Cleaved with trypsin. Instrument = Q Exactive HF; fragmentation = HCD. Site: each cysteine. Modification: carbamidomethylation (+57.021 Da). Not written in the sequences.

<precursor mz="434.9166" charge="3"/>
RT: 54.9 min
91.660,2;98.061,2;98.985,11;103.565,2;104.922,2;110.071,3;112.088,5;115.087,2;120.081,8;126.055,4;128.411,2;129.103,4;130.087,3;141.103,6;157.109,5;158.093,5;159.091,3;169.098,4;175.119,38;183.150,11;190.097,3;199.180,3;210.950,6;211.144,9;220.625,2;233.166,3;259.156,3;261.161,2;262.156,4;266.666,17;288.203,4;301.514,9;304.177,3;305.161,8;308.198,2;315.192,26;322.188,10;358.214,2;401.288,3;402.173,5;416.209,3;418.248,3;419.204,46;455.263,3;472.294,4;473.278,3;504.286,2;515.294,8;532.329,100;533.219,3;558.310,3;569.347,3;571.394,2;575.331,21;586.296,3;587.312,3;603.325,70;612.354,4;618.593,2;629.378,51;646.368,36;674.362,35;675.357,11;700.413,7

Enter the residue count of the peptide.
Residues: 11.

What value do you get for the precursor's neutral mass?
1301.728 Da; that is (m/z − 1.00728) times 3.

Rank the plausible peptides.
RFDLAAPPLFR
Confidence: high, 99%

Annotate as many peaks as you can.
175.119: y1 +R, 322.188: y2 +F, 532.329: y4 +PL, 266.666: y4++, 629.378: y5 +P, 315.192: y5++, 700.413: y6 +A, 304.177: b2 +RF, 419.204: b3 +D, 603.325: b5 +LA, 674.362: b6 +A, 157.109: y1-H2O, 158.093: y1-NH3, 305.161: y2-NH3, 418.248: y3-NH3, 515.294: y4-NH3, 612.354: y5-NH3, 402.173: b3-NH3, 586.296: b5-NH3, 575.331: a5, 646.368: a6, 141.103: int. AP-CO, 169.098: int. AP, 183.150: int. PL-CO, 211.144: int. PL, 233.166: int. LF-CO, 261.161: int. LF, 308.198: int. PPL, 358.214: int. PLF, 455.263: int. PPLF, 112.088: immonium R-NH3, 120.081: immonium F

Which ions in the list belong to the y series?
y1, y2, y4, y5 and y6.

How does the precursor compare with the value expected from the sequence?
The error is +2.7 ppm, given a calculated m/z of 434.9154.